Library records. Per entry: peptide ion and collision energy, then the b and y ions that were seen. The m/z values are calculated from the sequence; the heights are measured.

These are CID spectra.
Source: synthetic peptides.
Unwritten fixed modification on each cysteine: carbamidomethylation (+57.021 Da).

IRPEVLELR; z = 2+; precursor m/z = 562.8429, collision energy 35
mz 175.119, rel 62, id y1
mz 270.192, rel 184, id b2
mz 288.203, rel 798, id y2
mz 298.182, rel 2, id b5 2+
mz 354.724, rel 5, id b6 2+
mz 367.245, rel 5, id b3
mz 417.246, rel 10, id y3
mz 419.245, rel 20, id b7 2+
mz 428.250, rel 92, id y7 2+
mz 475.787, rel 8, id b8 2+
mz 496.288, rel 89, id b4
mz 506.301, rel 24, id y8 2+
mz 530.330, rel 33, id y4
mz 595.356, rel 35, id b5
mz 629.398, rel 143, id y5
mz 708.440, rel 78, id b6
mz 758.441, rel 15, id y6
mz 837.483, rel 999, id b7
mz 855.493, rel 695, id y7
mz 950.567, rel 94, id b8
mz 1011.595, rel 1, id y8

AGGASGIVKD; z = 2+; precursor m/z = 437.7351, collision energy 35
mz 129.066, rel 168, id b2
mz 134.045, rel 57, id y1
mz 186.087, rel 107, id b3
mz 257.124, rel 178, id b4
mz 262.140, rel 709, id y2
mz 266.160, rel 1, id y5 2+
mz 309.676, rel 8, id y6 2+
mz 344.156, rel 120, id b5
mz 345.195, rel 20, id y7 2+
mz 361.208, rel 342, id y3
mz 371.216, rel 366, id b9 2+
mz 373.706, rel 66, id y8 2+
mz 401.178, rel 43, id b6
mz 402.217, rel 72, id y9 2+
mz 474.292, rel 64, id y4
mz 514.262, rel 255, id b7
mz 531.314, rel 316, id y5
mz 613.330, rel 999, id b8
mz 618.346, rel 575, id y6
mz 689.383, rel 73, id y7
mz 741.425, rel 256, id b9
mz 746.404, rel 338, id y8
mz 803.426, rel 114, id y9

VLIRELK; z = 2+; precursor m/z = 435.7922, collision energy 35
mz 147.113, rel 128, id y1
mz 213.160, rel 109, id b2
mz 260.197, rel 573, id y2
mz 273.174, rel 6, id y4 2+
mz 306.197, rel 16, id b5 2+
mz 326.244, rel 12, id b3
mz 329.716, rel 50, id y5 2+
mz 386.258, rel 246, id y6 2+
mz 389.239, rel 114, id y3
mz 482.345, rel 108, id b4
mz 545.341, rel 138, id y4
mz 611.388, rel 999, id b5
mz 658.425, rel 398, id y5
mz 724.472, rel 413, id b6
mz 771.509, rel 56, id y6

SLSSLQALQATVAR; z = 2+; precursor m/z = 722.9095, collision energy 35
mz 246.156, rel 202, id y2
mz 288.155, rel 31, id b3
mz 345.224, rel 392, id y3
mz 375.187, rel 27, id b4
mz 379.730, rel 2, id y7 2+
mz 415.248, rel 2, id y8 2+
mz 446.272, rel 570, id y4
mz 479.277, rel 19, id y9 2+
mz 488.271, rel 160, id b5
mz 517.309, rel 717, id y5
mz 535.819, rel 35, id y10 2+
mz 579.336, rel 27, id y11 2+
mz 616.330, rel 167, id b6
mz 622.852, rel 338, id y12 2+
mz 645.368, rel 891, id y6
mz 679.394, rel 11, id y13 2+
mz 687.367, rel 266, id b7
mz 758.452, rel 744, id y7
mz 800.451, rel 245, id b8
mz 829.489, rel 860, id y8
mz 928.510, rel 262, id b9
mz 957.548, rel 999, id y9
mz 999.547, rel 307, id b10
mz 1070.632, rel 138, id y10
mz 1100.595, rel 263, id b11
mz 1157.664, rel 103, id y11
mz 1199.663, rel 107, id b12
mz 1244.696, rel 88, id y12
mz 1270.700, rel 55, id b13
mz 1357.780, rel 1, id y13

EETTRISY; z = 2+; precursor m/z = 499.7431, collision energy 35
mz 182.081, rel 766, id y1
mz 259.092, rel 64, id b2
mz 269.113, rel 999, id y2
mz 360.140, rel 27, id b3
mz 370.701, rel 169, id y6 2+
mz 382.197, rel 174, id y3
mz 409.206, rel 567, id b7 2+
mz 435.222, rel 45, id y7 2+
mz 538.298, rel 154, id y4
mz 617.289, rel 23, id b5
mz 639.346, rel 92, id y5
mz 730.373, rel 131, id b6
mz 740.394, rel 158, id y6
mz 817.405, rel 383, id b7
mz 869.436, rel 5, id y7

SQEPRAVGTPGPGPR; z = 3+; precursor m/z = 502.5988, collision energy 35
mz 165.100, rel 6, id y3 2+
mz 175.119, rel 40, id y1
mz 213.627, rel 67, id y4 2+
mz 216.098, rel 259, id b2
mz 242.137, rel 20, id y5 2+
mz 272.172, rel 60, id y2
mz 290.664, rel 884, id y6 2+
mz 299.651, rel 14, id b5 2+
mz 329.193, rel 64, id y3
mz 335.169, rel 46, id b6 2+
mz 341.188, rel 51, id y7 2+
mz 345.140, rel 169, id b3
mz 369.698, rel 22, id y8 2+
mz 384.704, rel 165, id b7 2+
mz 413.214, rel 47, id b8 2+
mz 419.233, rel 21, id y9 2+
mz 426.246, rel 293, id y4
mz 442.193, rel 46, id b4
mz 454.751, rel 179, id y10 2+
mz 463.738, rel 618, id b9 2+
mz 483.267, rel 387, id y5
mz 512.265, rel 23, id b10 2+
mz 532.802, rel 27, id y11 2+
mz 540.775, rel 123, id b11 2+
mz 580.320, rel 607, id y6
mz 581.328, rel 453, id y12 2+
mz 589.302, rel 38, id b12 2+
mz 598.294, rel 55, id b5
mz 645.849, rel 999, id y13 2+
mz 666.339, rel 26, id b14 2+
mz 669.331, rel 60, id b6
mz 681.368, rel 86, id y7
mz 738.389, rel 76, id y8
mz 768.400, rel 85, id b7
mz 825.421, rel 54, id b8
mz 837.458, rel 6, id y9
mz 908.495, rel 41, id y10
mz 926.469, rel 320, id b9
mz 1064.596, rel 1, id y11
mz 1080.543, rel 11, id b11
mz 1161.649, rel 1, id y12

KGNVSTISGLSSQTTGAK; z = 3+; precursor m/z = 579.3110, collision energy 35
mz 186.124, rel 11, id b2
mz 200.121, rel 5, id b4 2+
mz 218.150, rel 52, id y2
mz 239.137, rel 3, id y5 2+
mz 275.171, rel 259, id y3
mz 294.161, rel 21, id b6 2+
mz 300.167, rel 6, id b3
mz 303.166, rel 44, id y6 2+
mz 346.682, rel 102, id y7 2+
mz 350.703, rel 42, id b7 2+
mz 376.219, rel 360, id y4
mz 390.198, rel 305, id y8 2+
mz 394.219, rel 151, id b8 2+
mz 399.235, rel 144, id b4
mz 422.730, rel 65, id b9 2+
mz 446.740, rel 81, id y9 2+
mz 475.251, rel 161, id y10 2+
mz 477.267, rel 332, id y5
mz 479.272, rel 804, id b10 2+
mz 486.267, rel 45, id b5
mz 518.767, rel 473, id y11 2+
mz 522.788, rel 711, id b11 2+
mz 566.304, rel 130, id b12 2+
mz 575.309, rel 3, id y12 2+
mz 587.315, rel 183, id b6
mz 605.325, rel 398, id y6
mz 625.833, rel 9, id y13 2+
mz 630.333, rel 231, id b13 2+
mz 669.349, rel 166, id y14 2+
mz 680.857, rel 431, id b14 2+
mz 692.357, rel 647, id y7
mz 700.399, rel 304, id b7
mz 731.381, rel 332, id b15 2+
mz 759.892, rel 249, id b16 2+
mz 775.905, rel 165, id y16 2+
mz 779.389, rel 999, id y8
mz 787.431, rel 285, id b8
mz 795.410, rel 933, id b17 2+
mz 804.415, rel 83, id y17 2+
mz 844.452, rel 546, id b9
mz 892.473, rel 54, id y9
mz 949.495, rel 63, id y10
mz 957.536, rel 277, id b10
mz 1036.527, rel 46, id y11
mz 1044.568, rel 76, id b11
mz 1131.600, rel 8, id b12
mz 1250.659, rel 2, id y13
mz 1360.707, rel 4, id b14
mz 1461.754, rel 5, id b15

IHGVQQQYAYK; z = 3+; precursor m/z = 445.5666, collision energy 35
mz 147.113, rel 45, id y1
mz 154.589, rel 1, id b3 2+
mz 155.592, rel 2, id y2 2+
mz 191.110, rel 16, id y3 2+
mz 204.124, rel 7, id b4 2+
mz 251.150, rel 42, id b2
mz 268.153, rel 241, id b5 2+
mz 272.642, rel 60, id y4 2+
mz 308.172, rel 16, id b3
mz 310.176, rel 300, id y2
mz 332.182, rel 277, id b6 2+
mz 336.671, rel 65, id y5 2+
mz 381.213, rel 319, id y3
mz 396.212, rel 694, id b7 2+
mz 400.701, rel 205, id y6 2+
mz 407.240, rel 146, id b4
mz 464.730, rel 42, id y7 2+
mz 477.743, rel 180, id b8 2+
mz 513.262, rel 146, id b9 2+
mz 514.264, rel 24, id y8 2+
mz 535.299, rel 229, id b5
mz 542.775, rel 43, id y9 2+
mz 544.277, rel 999, id y4
mz 594.793, rel 100, id b10 2+
mz 611.304, rel 28, id y10 2+
mz 663.357, rel 76, id b6
mz 672.335, rel 390, id y5
mz 791.416, rel 45, id b7
mz 800.394, rel 163, id y6
mz 954.479, rel 3, id b8
mz 1025.516, rel 7, id b9

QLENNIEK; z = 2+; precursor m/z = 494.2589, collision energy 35
mz 147.113, rel 13, id y1
mz 242.150, rel 10, id b2
mz 252.145, rel 1, id y4 2+
mz 276.155, rel 32, id y2
mz 309.166, rel 1, id y5 2+
mz 371.193, rel 4, id b3
mz 373.688, rel 14, id y6 2+
mz 389.239, rel 22, id y3
mz 485.235, rel 999, id b4
mz 503.282, rel 26, id y4
mz 599.278, rel 2, id b5
mz 617.325, rel 53, id y5
mz 712.362, rel 6, id b6
mz 746.368, rel 32, id y6
mz 841.405, rel 4, id b7
mz 859.452, rel 2, id y7

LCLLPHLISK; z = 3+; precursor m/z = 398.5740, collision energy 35
mz 147.113, rel 14, id y1
mz 230.660, rel 2, id y4 2+
mz 234.145, rel 48, id y2
mz 274.122, rel 455, id b2
mz 299.190, rel 83, id y5 2+
mz 347.716, rel 772, id y6 2+
mz 367.705, rel 162, id b6 2+
mz 387.206, rel 213, id b3
mz 404.258, rel 33, id y7 2+
mz 424.247, rel 51, id b7 2+
mz 460.800, rel 877, id y8 2+
mz 480.789, rel 21, id b8 2+
mz 500.290, rel 22, id b4
mz 524.305, rel 25, id b9 2+
mz 540.815, rel 999, id y9 2+
mz 597.343, rel 63, id b5
mz 597.372, rel 63, id y5
mz 694.425, rel 574, id y6
mz 734.402, rel 17, id b6
mz 807.509, rel 49, id y7
mz 847.486, rel 20, id b7
mz 920.593, rel 1, id y8
mz 960.570, rel 1, id b8

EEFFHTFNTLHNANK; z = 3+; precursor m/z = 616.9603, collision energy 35
mz 259.092, rel 62, id b2
mz 261.156, rel 43, id y2
mz 292.151, rel 188, id y5 2+
mz 332.193, rel 54, id y3
mz 348.693, rel 79, id y6 2+
mz 396.172, rel 8, id b6 2+
mz 399.217, rel 103, id y7 2+
mz 406.161, rel 45, id b3
mz 446.236, rel 292, id y4
mz 456.238, rel 88, id y8 2+
mz 469.706, rel 22, id b7 2+
mz 526.727, rel 35, id b8 2+
mz 529.773, rel 237, id y9 2+
mz 553.229, rel 73, id b4
mz 577.251, rel 98, id b9 2+
mz 580.296, rel 656, id y10 2+
mz 583.295, rel 999, id y5
mz 648.826, rel 583, id y11 2+
mz 690.288, rel 66, id b5
mz 696.379, rel 234, id y6
mz 702.323, rel 104, id b11 2+
mz 722.360, rel 504, id y12 2+
mz 759.344, rel 38, id b12 2+
mz 791.336, rel 45, id b6
mz 794.863, rel 114, id b13 2+
mz 795.894, rel 917, id y13 2+
mz 797.426, rel 240, id y7
mz 851.884, rel 495, id b14 2+
mz 860.416, rel 153, id y14 2+
mz 911.469, rel 64, id y8
mz 938.404, rel 23, id b7
mz 1052.447, rel 20, id b8
mz 1058.538, rel 30, id y9
mz 1153.495, rel 25, id b9
mz 1159.585, rel 22, id y10
mz 1266.579, rel 18, id b10

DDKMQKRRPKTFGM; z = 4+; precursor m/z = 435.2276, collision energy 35
mz 150.058, rel 53, id y1
mz 180.082, rel 1, id b3 2+
mz 207.080, rel 13, id y2
mz 231.061, rel 21, id b2
mz 249.455, rel 2, id b6 3+
mz 301.489, rel 1, id b7 3+
mz 309.631, rel 2, id b5 2+
mz 353.522, rel 16, id b8 3+
mz 359.156, rel 2, id b3
mz 373.679, rel 20, id b6 2+
mz 374.218, rel 32, id y9 3+
mz 385.873, rel 3, id b9 3+
mz 416.905, rel 8, id y10 3+
mz 428.572, rel 2, id b10 3+
mz 451.729, rel 2, id b7 2+
mz 455.196, rel 3, id y4
mz 460.585, rel 60, id y11 3+
mz 462.254, rel 6, id b11 3+
mz 490.197, rel 7, id b4
mz 496.777, rel 12, id y8 2+
mz 503.283, rel 299, id y12 3+
mz 511.277, rel 127, id b12 3+
mz 529.780, rel 5, id b8 2+
mz 530.284, rel 999, id b13 3+
mz 541.625, rel 85, id y13 3+
mz 560.824, rel 2, id y9 2+
mz 583.291, rel 4, id y5
mz 618.255, rel 2, id b5
mz 624.853, rel 11, id y10 2+
mz 642.354, rel 1, id b10 2+
mz 680.344, rel 44, id y6
mz 690.374, rel 8, id y11 2+
mz 746.350, rel 1, id b6
mz 754.421, rel 1, id y12 2+
mz 794.922, rel 1, id b13 2+
mz 902.451, rel 1, id b7
mz 1058.552, rel 1, id b8

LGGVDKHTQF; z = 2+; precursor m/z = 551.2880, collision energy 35
mz 166.086, rel 8, id y1
mz 171.113, rel 26, id b2
mz 228.134, rel 58, id b3
mz 294.145, rel 50, id y2
mz 327.203, rel 40, id b4
mz 330.677, rel 5, id y5 2+
mz 354.195, rel 8, id b7 2+
mz 388.190, rel 8, id y6 2+
mz 395.193, rel 75, id y3
mz 404.719, rel 67, id b8 2+
mz 437.725, rel 49, id y7 2+
mz 442.230, rel 136, id b5
mz 466.235, rel 247, id y8 2+
mz 468.749, rel 999, id b9 2+
mz 494.746, rel 359, id y9 2+
mz 532.251, rel 68, id y4
mz 570.325, rel 41, id b6
mz 660.346, rel 149, id y5
mz 707.383, rel 60, id b7
mz 775.373, rel 235, id y6
mz 808.431, rel 245, id b8
mz 874.442, rel 15, id y7
mz 931.463, rel 39, id y8
mz 936.490, rel 12, id b9
mz 988.485, rel 35, id y9

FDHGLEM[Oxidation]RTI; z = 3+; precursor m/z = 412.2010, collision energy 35
mz 132.102, rel 66, id y1
mz 195.129, rel 26, id y3 2+
mz 200.584, rel 7, id b3 2+
mz 229.095, rel 6, id b4 2+
mz 233.150, rel 86, id y2
mz 263.103, rel 116, id b2
mz 268.647, rel 127, id y4 2+
mz 285.637, rel 72, id b5 2+
mz 333.168, rel 199, id y5 2+
mz 350.158, rel 284, id b6 2+
mz 389.251, rel 394, id y3
mz 400.162, rel 513, id b3
mz 418.221, rel 7, id y7 2+
mz 423.676, rel 169, id b7 2+
mz 457.183, rel 62, id b4
mz 486.750, rel 134, id y8 2+
mz 501.727, rel 168, id b8 2+
mz 536.286, rel 999, id y4
mz 544.264, rel 710, id y9 2+
mz 552.251, rel 641, id b9 2+
mz 570.267, rel 354, id b5
mz 665.329, rel 183, id y5
mz 699.310, rel 118, id b6
mz 778.413, rel 6, id y6
mz 835.434, rel 15, id y7
mz 846.345, rel 2, id b7
mz 1087.520, rel 1, id y9